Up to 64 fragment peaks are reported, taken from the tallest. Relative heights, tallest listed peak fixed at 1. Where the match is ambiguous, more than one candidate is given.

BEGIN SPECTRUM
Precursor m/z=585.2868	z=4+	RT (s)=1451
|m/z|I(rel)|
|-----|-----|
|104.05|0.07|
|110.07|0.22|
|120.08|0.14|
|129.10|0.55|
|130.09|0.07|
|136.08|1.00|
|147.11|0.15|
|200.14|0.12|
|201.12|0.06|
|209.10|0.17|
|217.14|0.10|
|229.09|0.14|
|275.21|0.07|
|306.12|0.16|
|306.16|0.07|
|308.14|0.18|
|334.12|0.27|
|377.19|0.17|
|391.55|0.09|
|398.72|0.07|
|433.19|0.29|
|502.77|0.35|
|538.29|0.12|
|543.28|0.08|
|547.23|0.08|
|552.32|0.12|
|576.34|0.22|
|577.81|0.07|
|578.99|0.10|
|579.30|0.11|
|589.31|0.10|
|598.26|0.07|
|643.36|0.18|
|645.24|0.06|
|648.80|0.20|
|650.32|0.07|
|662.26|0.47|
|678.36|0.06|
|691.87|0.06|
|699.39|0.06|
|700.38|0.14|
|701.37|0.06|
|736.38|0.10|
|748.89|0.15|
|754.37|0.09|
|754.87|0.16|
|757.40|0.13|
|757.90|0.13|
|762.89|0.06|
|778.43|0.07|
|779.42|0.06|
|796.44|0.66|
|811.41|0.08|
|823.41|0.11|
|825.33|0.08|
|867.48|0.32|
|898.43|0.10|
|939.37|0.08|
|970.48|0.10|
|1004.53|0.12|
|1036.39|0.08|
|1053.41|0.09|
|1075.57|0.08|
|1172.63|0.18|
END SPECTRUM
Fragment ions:
147.11: y1 +K
275.21: y2 +K
552.32: y5 +GGY
699.39: y6 +F
796.44: y7 +P
398.72: y7^2+
867.48: y8 +A
1004.53: y9 +H
502.77: y9^2+
1075.57: y10 +A
538.29: y10^2+
1172.63: y11 +P
391.55: y11^3+
643.36: y12^2+ +L
700.38: y13^2+ +N
757.40: y14^2+ +N
334.12: b2 +M(+15.99)W
433.19: b3 +V
547.23: b4 +N
662.26: b5 +D
825.33: b6 +Y
939.37: b7 +N
1053.41: b8 +N
129.10: y1-H2O
130.09: y1-NH3
779.42: y7-NH3
691.87: y13-NH3^2+
748.89: y14-NH3^2+
645.24: b5-NH3
1036.39: b8-NH3
209.10: internal AH
229.09: internal NN
377.19: internal PAHA
104.05: imm M
110.07: imm H
120.08: imm F
136.08: imm Y
757.90: y14^2+ isotope
Peptide call: M(+15.99)WVNDYNNLPAHAPFGGYKK
ID confidence: 99%
Mods: oxidation on M1
Monoisotopic mass: 2337.1001 Da
Mass error: +7.7 ppm
Explained intensity: 73%
Backbone bonds with an ion: 16 of 19
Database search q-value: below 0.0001
Precursor neutral mass: 2337.118 Da
Another precursor seems to contribute: VTFSFAAGSQR (2+), giving b2 201.12, y6 589.31, y7 736.38, y8 823.41, y9 970.48

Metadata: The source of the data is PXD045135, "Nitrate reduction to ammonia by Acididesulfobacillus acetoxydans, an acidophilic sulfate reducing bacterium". The sample was prepared from Acididesulfobacillus acetoxydans. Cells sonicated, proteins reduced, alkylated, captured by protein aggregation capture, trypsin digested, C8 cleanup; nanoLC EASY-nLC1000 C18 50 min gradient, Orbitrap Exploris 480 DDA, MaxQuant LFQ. Sample conditions: strain: DSM 29876; material: cells; medium: anoxic basal medium with glycerol and yeast extract; time: mid-exponential phase; treatment: sulfate as electron acceptor (20 mM sulfate). Digestion of the proteins employed trypsin. Spectra from Orbitrap Exploris 480, fragmentation method HCD.